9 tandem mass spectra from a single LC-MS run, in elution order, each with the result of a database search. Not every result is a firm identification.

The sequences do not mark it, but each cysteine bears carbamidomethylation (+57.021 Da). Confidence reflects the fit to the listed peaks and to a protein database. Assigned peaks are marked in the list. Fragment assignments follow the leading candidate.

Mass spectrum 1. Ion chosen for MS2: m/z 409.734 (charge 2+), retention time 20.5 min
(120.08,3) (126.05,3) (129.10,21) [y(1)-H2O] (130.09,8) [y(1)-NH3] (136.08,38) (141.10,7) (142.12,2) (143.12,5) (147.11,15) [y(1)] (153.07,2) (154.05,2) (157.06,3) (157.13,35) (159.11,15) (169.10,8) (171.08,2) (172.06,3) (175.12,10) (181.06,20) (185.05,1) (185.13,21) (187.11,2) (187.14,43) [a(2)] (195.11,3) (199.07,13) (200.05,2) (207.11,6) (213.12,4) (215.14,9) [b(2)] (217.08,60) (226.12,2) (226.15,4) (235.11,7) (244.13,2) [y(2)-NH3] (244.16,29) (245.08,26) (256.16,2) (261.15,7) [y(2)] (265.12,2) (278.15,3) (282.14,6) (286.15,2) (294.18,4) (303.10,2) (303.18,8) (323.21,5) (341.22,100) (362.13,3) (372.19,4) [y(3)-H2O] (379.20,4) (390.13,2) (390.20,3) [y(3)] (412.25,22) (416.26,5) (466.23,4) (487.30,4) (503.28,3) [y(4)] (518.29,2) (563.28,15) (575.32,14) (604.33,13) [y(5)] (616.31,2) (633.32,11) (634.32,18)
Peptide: TITLENK
Confidence in the match: 85%
Alternatives: none

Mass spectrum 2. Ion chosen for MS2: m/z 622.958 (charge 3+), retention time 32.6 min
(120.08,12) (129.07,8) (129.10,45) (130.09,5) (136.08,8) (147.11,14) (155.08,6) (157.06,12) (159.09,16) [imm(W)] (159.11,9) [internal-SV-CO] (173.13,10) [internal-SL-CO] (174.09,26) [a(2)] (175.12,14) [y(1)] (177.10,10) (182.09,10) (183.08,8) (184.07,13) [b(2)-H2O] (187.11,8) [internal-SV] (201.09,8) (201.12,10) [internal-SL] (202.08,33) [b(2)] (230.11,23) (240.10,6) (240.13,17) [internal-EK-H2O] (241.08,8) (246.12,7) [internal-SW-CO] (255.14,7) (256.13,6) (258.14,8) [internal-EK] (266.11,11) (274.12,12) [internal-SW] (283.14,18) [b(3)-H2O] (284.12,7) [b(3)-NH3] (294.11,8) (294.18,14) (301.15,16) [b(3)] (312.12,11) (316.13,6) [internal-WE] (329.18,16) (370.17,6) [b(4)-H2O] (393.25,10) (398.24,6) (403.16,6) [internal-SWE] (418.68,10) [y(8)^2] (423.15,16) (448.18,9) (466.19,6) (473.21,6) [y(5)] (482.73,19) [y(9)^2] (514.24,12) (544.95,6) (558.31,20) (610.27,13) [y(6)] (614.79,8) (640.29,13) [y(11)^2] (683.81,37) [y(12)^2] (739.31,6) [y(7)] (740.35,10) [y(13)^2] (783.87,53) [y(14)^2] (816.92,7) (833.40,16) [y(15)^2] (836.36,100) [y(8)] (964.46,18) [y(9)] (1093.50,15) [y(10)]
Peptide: NSVSLSWEKPEHD[Dehydrated]GGSR
Confidence in the match: 60%
Alternatives: NSVSLSWEKPEHDGGS[Dehydrated]R (confidence 30%)
The doubt is over which residue is modified.

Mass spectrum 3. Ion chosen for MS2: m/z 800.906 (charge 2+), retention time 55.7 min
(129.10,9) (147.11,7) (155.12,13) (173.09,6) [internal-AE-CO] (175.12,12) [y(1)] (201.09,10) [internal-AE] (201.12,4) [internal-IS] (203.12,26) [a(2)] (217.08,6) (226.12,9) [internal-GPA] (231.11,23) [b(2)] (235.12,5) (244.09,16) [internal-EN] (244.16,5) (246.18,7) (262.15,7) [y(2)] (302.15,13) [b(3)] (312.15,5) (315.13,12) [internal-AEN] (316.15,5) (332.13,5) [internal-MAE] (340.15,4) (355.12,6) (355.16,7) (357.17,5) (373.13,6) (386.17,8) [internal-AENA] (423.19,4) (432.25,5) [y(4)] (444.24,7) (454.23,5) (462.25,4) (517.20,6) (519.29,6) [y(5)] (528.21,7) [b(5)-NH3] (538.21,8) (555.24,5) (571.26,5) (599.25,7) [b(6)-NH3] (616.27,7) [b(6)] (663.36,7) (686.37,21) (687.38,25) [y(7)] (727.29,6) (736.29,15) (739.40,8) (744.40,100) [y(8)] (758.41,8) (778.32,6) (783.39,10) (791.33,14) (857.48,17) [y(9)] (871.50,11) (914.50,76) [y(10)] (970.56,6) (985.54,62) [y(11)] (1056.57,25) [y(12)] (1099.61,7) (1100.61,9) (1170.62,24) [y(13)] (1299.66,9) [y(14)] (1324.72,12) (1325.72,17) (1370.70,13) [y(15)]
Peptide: VMAENAAGIGPASGISR
Confidence in the match: 99%
Alternatives: none

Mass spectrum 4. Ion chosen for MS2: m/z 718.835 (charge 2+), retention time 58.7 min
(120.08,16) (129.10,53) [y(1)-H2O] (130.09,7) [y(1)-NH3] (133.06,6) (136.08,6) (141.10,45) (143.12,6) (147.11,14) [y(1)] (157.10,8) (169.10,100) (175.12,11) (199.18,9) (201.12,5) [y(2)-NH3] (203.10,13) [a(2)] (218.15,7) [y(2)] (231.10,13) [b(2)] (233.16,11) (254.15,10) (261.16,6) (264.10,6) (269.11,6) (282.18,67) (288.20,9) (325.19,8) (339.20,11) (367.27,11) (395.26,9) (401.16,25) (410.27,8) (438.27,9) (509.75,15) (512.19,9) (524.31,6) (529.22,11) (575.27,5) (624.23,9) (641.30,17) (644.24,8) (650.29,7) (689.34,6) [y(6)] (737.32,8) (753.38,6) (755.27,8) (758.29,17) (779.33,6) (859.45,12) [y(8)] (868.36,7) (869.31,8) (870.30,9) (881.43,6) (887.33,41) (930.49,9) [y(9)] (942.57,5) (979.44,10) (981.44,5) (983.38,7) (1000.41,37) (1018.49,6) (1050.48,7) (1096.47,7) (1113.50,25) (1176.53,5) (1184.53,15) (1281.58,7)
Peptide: TEEM[Oxidation]AGLDENIAK
Confidence in the match: 80%
Alternatives: none

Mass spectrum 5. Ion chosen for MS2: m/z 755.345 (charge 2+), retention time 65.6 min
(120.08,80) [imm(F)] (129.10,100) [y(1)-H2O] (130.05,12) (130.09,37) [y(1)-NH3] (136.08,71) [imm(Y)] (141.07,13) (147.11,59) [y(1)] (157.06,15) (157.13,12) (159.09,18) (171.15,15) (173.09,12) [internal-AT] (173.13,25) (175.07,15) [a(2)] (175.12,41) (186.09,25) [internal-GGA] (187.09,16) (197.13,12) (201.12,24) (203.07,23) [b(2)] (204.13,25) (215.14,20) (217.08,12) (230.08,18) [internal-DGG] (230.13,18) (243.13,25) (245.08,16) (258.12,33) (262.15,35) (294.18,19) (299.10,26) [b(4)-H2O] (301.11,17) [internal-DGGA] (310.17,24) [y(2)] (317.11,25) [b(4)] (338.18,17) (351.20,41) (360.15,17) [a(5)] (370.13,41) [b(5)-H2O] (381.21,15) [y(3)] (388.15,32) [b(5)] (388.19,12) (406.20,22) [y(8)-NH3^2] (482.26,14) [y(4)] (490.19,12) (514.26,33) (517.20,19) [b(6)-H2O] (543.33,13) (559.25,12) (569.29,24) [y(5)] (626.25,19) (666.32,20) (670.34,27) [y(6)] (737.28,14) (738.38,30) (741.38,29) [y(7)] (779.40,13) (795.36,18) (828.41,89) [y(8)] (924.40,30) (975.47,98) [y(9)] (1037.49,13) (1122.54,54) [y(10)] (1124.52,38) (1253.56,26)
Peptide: SDGGAFFSATSTAYK
Confidence in the match: 99%
Alternatives: none

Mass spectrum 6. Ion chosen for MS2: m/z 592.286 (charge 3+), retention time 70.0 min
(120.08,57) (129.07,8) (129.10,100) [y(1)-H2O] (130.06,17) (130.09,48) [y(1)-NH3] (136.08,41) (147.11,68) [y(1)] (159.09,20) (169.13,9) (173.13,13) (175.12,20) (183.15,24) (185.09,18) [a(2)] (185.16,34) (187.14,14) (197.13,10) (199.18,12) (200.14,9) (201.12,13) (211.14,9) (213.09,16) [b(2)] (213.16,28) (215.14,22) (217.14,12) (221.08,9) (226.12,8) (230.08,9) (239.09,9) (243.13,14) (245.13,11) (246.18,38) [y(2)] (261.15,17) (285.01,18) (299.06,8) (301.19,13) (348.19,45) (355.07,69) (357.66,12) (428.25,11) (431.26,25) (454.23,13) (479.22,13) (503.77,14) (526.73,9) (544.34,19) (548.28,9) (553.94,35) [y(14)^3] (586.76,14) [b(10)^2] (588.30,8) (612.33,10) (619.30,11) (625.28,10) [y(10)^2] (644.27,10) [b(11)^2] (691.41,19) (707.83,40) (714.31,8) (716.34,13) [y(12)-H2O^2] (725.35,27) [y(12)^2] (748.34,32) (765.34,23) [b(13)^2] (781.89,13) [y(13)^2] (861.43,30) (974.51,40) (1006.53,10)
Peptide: DPITVPERPEDLEVK, carrying a calcium ion in place of two protons (+37.947 Da) at an undetermined site
Confidence in the match: 90%
Alternatives: none

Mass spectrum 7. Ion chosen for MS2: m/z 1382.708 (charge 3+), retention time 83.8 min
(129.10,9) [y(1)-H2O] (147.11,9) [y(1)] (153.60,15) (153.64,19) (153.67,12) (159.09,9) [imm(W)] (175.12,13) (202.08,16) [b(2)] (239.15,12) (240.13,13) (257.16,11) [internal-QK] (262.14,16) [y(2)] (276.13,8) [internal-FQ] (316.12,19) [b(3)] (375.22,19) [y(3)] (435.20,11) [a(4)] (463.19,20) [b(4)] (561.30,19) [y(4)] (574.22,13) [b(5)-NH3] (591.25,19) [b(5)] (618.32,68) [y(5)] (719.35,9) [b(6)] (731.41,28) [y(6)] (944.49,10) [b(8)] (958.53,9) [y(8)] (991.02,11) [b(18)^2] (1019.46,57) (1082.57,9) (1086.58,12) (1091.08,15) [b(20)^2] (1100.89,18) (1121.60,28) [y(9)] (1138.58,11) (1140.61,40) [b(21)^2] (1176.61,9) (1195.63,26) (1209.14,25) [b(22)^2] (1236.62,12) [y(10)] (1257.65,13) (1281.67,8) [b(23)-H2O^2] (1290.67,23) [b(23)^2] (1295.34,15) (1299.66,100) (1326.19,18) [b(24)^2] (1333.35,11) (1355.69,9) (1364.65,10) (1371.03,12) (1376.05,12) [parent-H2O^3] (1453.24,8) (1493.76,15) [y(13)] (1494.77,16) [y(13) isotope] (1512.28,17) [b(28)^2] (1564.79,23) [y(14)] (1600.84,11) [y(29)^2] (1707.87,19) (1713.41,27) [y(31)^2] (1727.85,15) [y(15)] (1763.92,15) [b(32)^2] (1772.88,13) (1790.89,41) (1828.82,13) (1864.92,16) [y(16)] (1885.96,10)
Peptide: SNNFQKPKPAKGKAEAHFSLVHYAGTVDYNIIGWLDK selected as M+2
Confidence in the match: 99%
Alternatives: none

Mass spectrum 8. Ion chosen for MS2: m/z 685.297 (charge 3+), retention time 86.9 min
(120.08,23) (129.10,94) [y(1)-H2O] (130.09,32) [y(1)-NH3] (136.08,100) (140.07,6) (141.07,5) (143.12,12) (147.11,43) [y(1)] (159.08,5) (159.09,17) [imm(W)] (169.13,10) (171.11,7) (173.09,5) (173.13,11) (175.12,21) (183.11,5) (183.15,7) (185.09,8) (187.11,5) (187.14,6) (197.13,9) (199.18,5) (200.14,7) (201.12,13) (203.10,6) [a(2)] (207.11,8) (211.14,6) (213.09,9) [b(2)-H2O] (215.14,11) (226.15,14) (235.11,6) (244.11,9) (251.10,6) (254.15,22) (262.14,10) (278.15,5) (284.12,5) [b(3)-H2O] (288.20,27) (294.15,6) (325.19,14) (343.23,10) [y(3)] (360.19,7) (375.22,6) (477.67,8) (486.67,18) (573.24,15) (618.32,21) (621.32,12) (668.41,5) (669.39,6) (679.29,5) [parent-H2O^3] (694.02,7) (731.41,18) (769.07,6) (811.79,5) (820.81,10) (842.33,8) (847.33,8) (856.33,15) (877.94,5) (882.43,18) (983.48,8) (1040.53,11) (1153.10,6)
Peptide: ETAMLSWDVPENDGGAPVK and a calcium ion in place of two protons (+37.947 Da), position not fixed by the fragments
Confidence in the match: 40%
Alternatives: none

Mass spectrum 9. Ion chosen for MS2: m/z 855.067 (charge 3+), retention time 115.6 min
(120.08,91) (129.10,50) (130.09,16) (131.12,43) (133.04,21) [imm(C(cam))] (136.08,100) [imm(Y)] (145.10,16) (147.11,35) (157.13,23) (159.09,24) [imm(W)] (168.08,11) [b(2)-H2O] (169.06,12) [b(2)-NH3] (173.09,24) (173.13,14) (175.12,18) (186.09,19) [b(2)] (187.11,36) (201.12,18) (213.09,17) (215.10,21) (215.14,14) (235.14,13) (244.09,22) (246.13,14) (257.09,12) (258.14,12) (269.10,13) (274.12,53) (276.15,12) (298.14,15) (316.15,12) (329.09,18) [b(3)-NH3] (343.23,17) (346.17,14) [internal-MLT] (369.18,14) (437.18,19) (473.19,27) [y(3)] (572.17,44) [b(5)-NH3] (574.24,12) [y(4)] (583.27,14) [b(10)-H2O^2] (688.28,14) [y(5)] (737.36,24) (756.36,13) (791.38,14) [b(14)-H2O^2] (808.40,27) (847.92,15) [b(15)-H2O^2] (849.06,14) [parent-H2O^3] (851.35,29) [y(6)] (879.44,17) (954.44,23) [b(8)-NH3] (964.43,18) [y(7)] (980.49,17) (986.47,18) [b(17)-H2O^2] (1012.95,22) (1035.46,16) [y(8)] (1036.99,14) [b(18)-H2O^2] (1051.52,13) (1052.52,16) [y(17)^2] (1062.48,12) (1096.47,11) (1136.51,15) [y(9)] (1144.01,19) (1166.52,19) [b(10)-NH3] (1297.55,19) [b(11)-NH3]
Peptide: QGCNEILRPDMLTALYNTHMW
Confidence in the match: 90%
Alternatives: none

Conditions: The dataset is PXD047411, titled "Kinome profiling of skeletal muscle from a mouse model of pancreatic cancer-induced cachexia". The sample was taken from Mus musculus. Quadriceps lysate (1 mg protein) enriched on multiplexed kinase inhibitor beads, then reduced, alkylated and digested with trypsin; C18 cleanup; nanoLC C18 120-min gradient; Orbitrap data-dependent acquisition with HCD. Sample details: strain: C57BL/6J; material: quadriceps muscle; extract: multiplexed kinase inhibitor bead enrichment. Proteolysis was carried out with trypsin. Spectra were recorded on Q Exactive HF using HCD fragmentation.